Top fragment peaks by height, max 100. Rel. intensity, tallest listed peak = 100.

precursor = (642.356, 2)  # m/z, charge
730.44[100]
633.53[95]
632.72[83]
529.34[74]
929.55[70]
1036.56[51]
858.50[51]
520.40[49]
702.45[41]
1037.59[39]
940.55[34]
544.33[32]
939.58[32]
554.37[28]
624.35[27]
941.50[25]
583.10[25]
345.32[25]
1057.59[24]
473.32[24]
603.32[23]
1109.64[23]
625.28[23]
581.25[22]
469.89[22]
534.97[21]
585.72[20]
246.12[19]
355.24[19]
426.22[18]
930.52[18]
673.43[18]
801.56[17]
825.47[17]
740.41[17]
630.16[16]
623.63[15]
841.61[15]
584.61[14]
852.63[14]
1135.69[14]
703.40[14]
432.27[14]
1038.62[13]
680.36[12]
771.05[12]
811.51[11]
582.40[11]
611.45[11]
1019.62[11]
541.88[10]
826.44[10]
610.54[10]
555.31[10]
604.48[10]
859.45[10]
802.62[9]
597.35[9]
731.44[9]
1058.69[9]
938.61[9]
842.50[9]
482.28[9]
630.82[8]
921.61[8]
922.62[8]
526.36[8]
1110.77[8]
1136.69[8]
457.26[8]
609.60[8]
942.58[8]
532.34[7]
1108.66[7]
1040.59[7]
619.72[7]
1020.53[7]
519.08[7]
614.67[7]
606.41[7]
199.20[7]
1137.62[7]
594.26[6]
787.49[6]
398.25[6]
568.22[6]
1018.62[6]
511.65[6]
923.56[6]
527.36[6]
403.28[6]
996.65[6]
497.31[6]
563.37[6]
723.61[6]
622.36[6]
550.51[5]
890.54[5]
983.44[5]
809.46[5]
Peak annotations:
a2: 199.20
y3: 345.32
b3: 355.24
a4: 398.25
b4: 426.22
y4: 473.32
a5 or y5-H2O: 526.36
y10^2+: 529.34
y5: 544.33
b5: 554.37
b5 isotope: 555.31
b6: 611.45
p-H2O^2+: 633.53
y6: 673.43
y7: 730.44
y7 isotope: 731.44
b7: 740.41
b8: 811.51
y8: 858.50
y8 isotope: 859.45
b9-H2O: 921.61
y9: 929.55
y9 isotope: 930.52
b9: 939.58
b10: 996.65
y10-NH3: 1040.59
y10: 1057.59
y10 isotope: 1058.69
b11: 1109.64
b11 isotope: 1110.77
Leading candidate: ILQAQGEAQGLR - confident, 99%
PTMs: none
Formula: C54H94N18O18
Calculated monoisotopic mass: 1282.6993 Da
Residues the ladder does not order: none

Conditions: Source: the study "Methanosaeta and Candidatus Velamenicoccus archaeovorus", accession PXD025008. Recorded for this sample: run type: fraction series; organism: Methanosaeta and Candidatus Velamenicoccus archaeovorus (enrichment culture); material: cells; medium: methanogenic medium with limonene as carbon source; fraction: gel slice 10. For digestion, trypsin was used. Spectra from LTQ Orbitrap Velos, fragmentation method CID. Low-resolution MS/MS; allow 0.5 m/z on fragment masses.